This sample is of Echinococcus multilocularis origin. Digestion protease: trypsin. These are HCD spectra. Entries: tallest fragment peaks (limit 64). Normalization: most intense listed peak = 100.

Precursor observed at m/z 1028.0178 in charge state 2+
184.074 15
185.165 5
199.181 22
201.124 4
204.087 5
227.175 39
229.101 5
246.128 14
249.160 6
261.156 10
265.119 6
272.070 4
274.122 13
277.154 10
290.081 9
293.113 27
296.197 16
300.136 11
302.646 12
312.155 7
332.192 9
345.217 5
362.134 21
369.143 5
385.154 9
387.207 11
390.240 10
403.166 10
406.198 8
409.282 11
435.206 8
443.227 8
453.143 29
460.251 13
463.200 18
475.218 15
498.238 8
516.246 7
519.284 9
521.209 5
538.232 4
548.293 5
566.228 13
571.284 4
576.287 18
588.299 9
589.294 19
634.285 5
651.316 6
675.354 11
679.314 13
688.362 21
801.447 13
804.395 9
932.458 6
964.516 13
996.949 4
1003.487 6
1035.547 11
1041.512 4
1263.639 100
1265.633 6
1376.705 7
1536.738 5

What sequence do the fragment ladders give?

The precursor appears at m/z 1028.0178 with charge 2+; its neutral mass is 2054.021 Da.

The y ions, taken from the C-terminus, build up from water plus a proton (19.018):
y(n) 261.156: +242.138 = a gap that fits E + L/I, or K + N (order open)
y(n) 332.192: +71.036 = A
y(n) 460.251: +128.059 = Q
y(n) 589.294: +129.043 = E
y(n) 688.362: +99.068 = V
y(n) 801.447: +113.085 = L/I
y(n) 964.516: +163.069 = Y
y(n) 1035.547: +71.031 = A
y(n) 1263.639: +228.092 = a gap that fits D + L/I, or E + V, or M + P, or N + N (order open)
y(n) 1376.705: +113.066 = L/I
y(n) 1536.738: +160.033 = C(+57.02)
MH+ exceeds the last y ion by 518.29, corresponding to a gap that this step does not resolve

b-ion ladder, read starting at the N-terminus, from a single proton (1.007):
b2 227.175: +226.168 = perhaps L/I + L/I
b3 390.240: +163.065 = Y
b4 519.284: +129.044 = E
b5 679.314: +160.030 = C(+57.02)

Result: [226.168]YEC[Carbamidomethyl]L[228.092]AYLVEQA[242.138], incomplete where a mass is shown. Mass does not tell L from I, so L stands for either.

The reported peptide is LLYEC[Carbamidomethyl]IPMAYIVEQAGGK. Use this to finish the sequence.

LL weighs 226.168, for the gap of 226.168.
PM weighs 228.093, for the gap of 228.092.
GGK weighs 242.138, for the gap of 242.138.
The whole peptide comes to 2054.022 Da, against 2054.021 measured.

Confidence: 99%
Peaks accounted for: y3 = 261.16, y4 = 332.19, y5 = 460.25, y6 = 589.29, y7 = 688.36, y8 = 801.45, y9 = 964.52, y10 = 1035.55, y12 = 1263.64, y13 = 1376.71, y14 = 1536.74, b2 = 227.18, b3 = 390.24, b4 = 519.28, b5 = 679.31, y5-NH3 = 443.23, y6-H2O = 571.28, a2 = 199.18, a5 = 651.32, int(PM) = 229.10, int(C[Carbamidomethyl]I-CO) = 246.13, int(LY-CO) = 249.16, int(YE-CO) = 265.12, int(EC[Carbamidomethyl]-H2O) = 272.07, int(C[Carbamidomethyl]I) = 274.12, int(LY) = 277.15, int(EC[Carbamidomethyl]) = 290.08, int(YE) = 293.11, int(PMA) = 300.14, int(EC[Carbamidomethyl]I-H2O) = 385.15, int(EC[Carbamidomethyl]I) = 403.17, int(LYE) = 406.20, int(YEC[Carbamidomethyl]) = 453.14, int(PMAY) = 463.20, int(LYEC[Carbamidomethyl]) = 566.23, int(PMAYI) = 576.29, int(PMAYIV) = 675.35